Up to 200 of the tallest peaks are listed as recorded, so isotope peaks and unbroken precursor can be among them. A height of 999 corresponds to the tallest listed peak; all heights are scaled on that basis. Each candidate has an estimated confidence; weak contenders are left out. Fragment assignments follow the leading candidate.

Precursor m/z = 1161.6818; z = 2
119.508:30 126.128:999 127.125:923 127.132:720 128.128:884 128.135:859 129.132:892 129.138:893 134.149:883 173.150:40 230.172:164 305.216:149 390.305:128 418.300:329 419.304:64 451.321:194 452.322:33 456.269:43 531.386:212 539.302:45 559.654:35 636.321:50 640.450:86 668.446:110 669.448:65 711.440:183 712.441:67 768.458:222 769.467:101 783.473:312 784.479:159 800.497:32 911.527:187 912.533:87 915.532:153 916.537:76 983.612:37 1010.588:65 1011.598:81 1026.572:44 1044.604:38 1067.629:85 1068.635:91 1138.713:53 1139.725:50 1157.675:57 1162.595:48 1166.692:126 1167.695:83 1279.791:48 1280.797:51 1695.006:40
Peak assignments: y1 = 451.321; y3 = 711.440; y4 = 768.458; y5 = 915.532; b1 = 418.300; b2 = 531.386; b3 = 668.446; b4 = 783.473; b5 = 911.527; b7 = 1067.629; b8 = 1166.692; b9 = 1279.791; y6-NH3 = 1026.572; a1 = 390.305; a3 = 640.450; intact tag = 305.216; reporter = 126.128; reporter = 127.125; reporter = 127.132; reporter = 128.128; reporter = 128.135; reporter = 129.132; reporter = 129.138; reporter = 134.149; b1 isotope = 419.304; y1 isotope = 452.322; b3 isotope = 669.448; y3 isotope = 712.441; y4 isotope = 769.467; b4 isotope = 784.479; b5 isotope = 912.533; y5 isotope = 916.537; b7 isotope = 1068.635; b8 isotope = 1167.695; b9 isotope = 1280.797
Best candidate: [+304.2071]-LLHDQVGVIQFGPYK[+304.2071]
Reliability: secure, 99%
Error: +4.2 ppm
From protein: Coatomer subunit alpha (Copa, Q8CIE6)
Location: 942-956
Measured neutral mass: 2321.349 Da
Stretches of unproven order: V6-G7, P13-Y14

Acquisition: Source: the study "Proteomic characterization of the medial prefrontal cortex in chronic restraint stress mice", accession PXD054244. The sample material stems from Mus musculus. Sample conditions: material: medial prefrontal cortex. Peptides were generated by digestion with trypsin. Spectra were acquired on Orbitrap Fusion Lumos.